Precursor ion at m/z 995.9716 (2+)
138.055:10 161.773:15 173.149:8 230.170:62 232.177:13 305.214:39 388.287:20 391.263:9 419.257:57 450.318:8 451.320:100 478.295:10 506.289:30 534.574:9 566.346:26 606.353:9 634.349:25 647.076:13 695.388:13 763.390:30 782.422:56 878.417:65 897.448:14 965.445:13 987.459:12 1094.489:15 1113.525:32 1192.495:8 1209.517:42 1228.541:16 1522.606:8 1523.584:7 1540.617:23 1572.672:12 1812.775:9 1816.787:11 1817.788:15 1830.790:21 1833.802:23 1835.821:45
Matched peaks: y1+ (451.32); y2+ (566.35); y3+ (695.39); y4+ (782.42); y5+ (897.45); y7+ (1113.53); y8+ (1228.54); y11+ (1572.67); b1+ (419.26); b2+ (506.29); b3+ (634.35); b4+ (763.39); b5+ (878.42); b6+ (965.45); b7+ (1094.49); b8+ (1209.52); b11+ (1540.62); b8-NH3+ (1192.50); b11-H2O+ (1522.61); b11-NH3+ (1523.58); a1+ (391.26); a2+ (478.30); a3+ (606.35); precursor-NH3++ (987.46); intact tag (305.21)
Candidate: [TMTpro]-NSQEDSEDSEDK[TMTpro], 0.99
Modifications: a TMTpro tag on the N-terminus and a TMTpro tag on K12
Molecular formula: C67[13C]14H129N17[15N]4O36
Calculated monoisotopic mass: 1989.9260 Da
Mass error: +1.3 ppm
Backbone bonds with an ion: 11 of 11
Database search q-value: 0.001
Species: Homo sapiens
Neutral mass: 1989.929 Da
Stretches of unproven order: none

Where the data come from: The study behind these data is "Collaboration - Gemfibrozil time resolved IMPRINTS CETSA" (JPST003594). Sample from Homo sapiens. Conditions of this sample: strain: PC3; fraction: 17. The sample was digested using trypsin. The mass spectrometer used was Q Exactive, with HCD as the fragmentation method.